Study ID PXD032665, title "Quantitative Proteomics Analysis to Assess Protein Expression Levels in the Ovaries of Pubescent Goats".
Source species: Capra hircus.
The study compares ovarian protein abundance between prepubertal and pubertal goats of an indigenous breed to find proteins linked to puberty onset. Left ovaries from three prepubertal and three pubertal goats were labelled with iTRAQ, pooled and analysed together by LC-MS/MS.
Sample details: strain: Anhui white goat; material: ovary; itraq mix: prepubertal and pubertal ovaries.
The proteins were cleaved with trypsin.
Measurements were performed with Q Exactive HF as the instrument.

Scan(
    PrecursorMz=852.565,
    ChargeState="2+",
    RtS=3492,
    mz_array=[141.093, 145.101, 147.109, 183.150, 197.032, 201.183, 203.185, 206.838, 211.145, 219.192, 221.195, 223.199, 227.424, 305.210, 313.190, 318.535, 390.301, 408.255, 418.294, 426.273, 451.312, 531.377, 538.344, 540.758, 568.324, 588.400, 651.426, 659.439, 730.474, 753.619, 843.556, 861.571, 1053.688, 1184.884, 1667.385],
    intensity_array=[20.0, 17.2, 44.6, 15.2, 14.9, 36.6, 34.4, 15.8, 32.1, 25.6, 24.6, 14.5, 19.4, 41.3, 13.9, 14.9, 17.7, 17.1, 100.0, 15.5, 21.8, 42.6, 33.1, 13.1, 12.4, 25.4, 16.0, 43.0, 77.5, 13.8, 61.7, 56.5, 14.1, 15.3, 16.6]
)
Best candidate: (+304.21)-LLGAALPLLSK(+304.21) (0.99)
Chemical formula: C66[13C]14H142N18[15N]2O19; Calculated monoisotopic mass: 1703.1171 Da; Intensity explained: 60%; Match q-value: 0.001; Observed mass: 1703.115 Da; Residues the ladder does not order: P7-L8
Assignments:
ion	m/z
LP-28 internal	183.150
LP internal	211.145
whole tag	305.210
a1	390.301
b1	418.294
y1	451.312
b2	531.377
y2	538.344
b3	588.400
y3	651.426
b4	659.439
b5	730.474
b6	843.556
y5	861.571
b8	1053.688